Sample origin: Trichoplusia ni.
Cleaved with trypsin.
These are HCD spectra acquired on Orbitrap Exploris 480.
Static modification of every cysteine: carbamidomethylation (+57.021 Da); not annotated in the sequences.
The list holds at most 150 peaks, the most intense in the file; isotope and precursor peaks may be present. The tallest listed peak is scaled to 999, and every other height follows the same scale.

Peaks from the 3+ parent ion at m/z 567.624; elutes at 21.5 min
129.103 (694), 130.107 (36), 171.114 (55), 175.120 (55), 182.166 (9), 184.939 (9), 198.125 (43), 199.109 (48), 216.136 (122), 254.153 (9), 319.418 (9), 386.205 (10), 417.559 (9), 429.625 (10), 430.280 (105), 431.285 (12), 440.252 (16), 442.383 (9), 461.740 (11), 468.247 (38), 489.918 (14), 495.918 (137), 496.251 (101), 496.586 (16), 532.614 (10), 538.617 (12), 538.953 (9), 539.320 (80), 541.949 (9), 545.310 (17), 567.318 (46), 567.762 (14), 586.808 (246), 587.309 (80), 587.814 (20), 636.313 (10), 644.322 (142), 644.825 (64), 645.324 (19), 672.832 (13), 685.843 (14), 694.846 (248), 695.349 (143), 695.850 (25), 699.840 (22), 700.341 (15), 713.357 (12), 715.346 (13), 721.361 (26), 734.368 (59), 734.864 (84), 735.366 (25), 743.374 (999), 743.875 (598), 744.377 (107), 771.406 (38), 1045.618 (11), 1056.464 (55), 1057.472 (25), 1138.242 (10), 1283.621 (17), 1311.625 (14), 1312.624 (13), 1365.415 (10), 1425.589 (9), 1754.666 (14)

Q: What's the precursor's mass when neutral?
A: A neutral mass of 1699.850 Da follows from (m/z − 1.00728) × 3.

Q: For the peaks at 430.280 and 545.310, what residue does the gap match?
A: The gap equals 115.030 and corresponds to aspartate (D), which has a residue mass of 115.027.

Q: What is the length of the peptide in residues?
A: The peptide has 16 residues.

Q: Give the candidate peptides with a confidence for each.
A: SKPTDGSTRPEDALAR
Est. probability: 99%

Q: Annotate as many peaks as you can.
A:
175.120	y1
430.280	y4
545.310	y5
771.406	y7
386.205	y7++
586.808	y11++
644.322	y12++
694.846	y13++
743.374	y14++
495.918	y14+++
538.617	y15+++
216.136	b2
685.843	y13-H2O++
734.368	y14-H2O++
734.864	y14-NH3++
198.125	b2-H2O
199.109	b2-NH3
431.285	y4 isotope
496.251	y14+++ isotope
496.586	y14+++ 2nd isotope
538.953	y15+++ isotope
587.309	y11++ isotope
587.814	y11++ 2nd isotope
644.825	y12++ isotope
645.324	y12++ 2nd isotope
695.349	y13++ isotope
695.850	y13++ 2nd isotope
735.366	y14-NH3++ isotope
743.875	y14++ isotope
744.377	y14++ 2nd isotope